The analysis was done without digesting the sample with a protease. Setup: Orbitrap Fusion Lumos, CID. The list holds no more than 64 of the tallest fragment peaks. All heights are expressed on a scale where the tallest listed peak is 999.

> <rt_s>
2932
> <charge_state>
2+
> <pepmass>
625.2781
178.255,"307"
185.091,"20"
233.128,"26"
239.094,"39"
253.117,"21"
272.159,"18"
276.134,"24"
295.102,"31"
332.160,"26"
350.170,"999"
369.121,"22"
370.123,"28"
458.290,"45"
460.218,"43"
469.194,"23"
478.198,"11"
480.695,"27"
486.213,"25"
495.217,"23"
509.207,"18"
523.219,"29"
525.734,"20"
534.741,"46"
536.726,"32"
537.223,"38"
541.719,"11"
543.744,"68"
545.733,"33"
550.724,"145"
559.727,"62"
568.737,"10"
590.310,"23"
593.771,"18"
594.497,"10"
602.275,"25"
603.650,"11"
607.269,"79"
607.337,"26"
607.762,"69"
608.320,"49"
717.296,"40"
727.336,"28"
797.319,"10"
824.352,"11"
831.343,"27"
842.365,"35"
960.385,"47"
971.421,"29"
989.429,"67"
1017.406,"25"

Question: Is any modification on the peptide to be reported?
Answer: No, there is none to report.

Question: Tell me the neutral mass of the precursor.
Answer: It is 1248.542 Da, since (m/z − 1.00728) × 2 gives that value.

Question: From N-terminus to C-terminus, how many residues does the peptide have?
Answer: It has 11 residues.

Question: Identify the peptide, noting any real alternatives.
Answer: YPFDGHNEGTL
Certainty: 99%

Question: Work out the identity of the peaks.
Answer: b10-H2O(2+) at 550.724, y10(2+) at 543.744, y9 at 989.429, b10(2+) at 559.727, b8 at 960.385, y10-H2O(2+) at 534.741, b6 at 717.296, y8 at 842.365, y9-H2O at 971.421, b4 at 523.219, y7 at 727.336, b8(2+) at 480.695, b7 at 831.343, a2 at 233.128, y9-H2O(2+) at 486.213, b9 at 1017.406, y9(2+) at 495.217, b9(2+) at 509.207, y3-H2O at 272.159, y8-H2O at 824.352

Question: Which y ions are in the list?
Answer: y7, y8, y9 and y10.

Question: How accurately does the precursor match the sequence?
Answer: The m/z calculates to 625.2778, so the error is +0.4 ppm.

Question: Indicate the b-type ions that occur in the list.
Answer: b4, b6, b7, b8, b9 and b10.